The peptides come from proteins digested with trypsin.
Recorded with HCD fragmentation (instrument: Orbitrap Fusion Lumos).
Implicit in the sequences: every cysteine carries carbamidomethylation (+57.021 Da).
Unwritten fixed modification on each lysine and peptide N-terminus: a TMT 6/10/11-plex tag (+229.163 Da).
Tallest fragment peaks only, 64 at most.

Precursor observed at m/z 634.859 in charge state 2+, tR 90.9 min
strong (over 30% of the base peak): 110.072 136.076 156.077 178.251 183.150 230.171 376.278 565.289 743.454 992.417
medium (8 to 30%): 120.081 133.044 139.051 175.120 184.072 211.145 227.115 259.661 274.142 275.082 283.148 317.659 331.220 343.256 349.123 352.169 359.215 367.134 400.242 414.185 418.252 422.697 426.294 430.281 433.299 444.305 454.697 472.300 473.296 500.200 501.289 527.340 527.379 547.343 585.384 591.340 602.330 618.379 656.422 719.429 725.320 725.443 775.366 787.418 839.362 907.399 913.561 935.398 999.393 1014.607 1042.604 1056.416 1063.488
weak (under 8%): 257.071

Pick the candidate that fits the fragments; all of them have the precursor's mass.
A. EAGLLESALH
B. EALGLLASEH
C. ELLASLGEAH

C.

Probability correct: 99%
Labelled peaks:
156.077  y1
227.115  y2
359.215  b1
472.300  b2
585.384  b3
656.422  b4
743.454  b5
913.561  b7
1042.604  b8
725.443  b5-H2O
331.220  a1
444.305  a2
1014.607  a8
110.072  immonium H
230.171  cleaved tag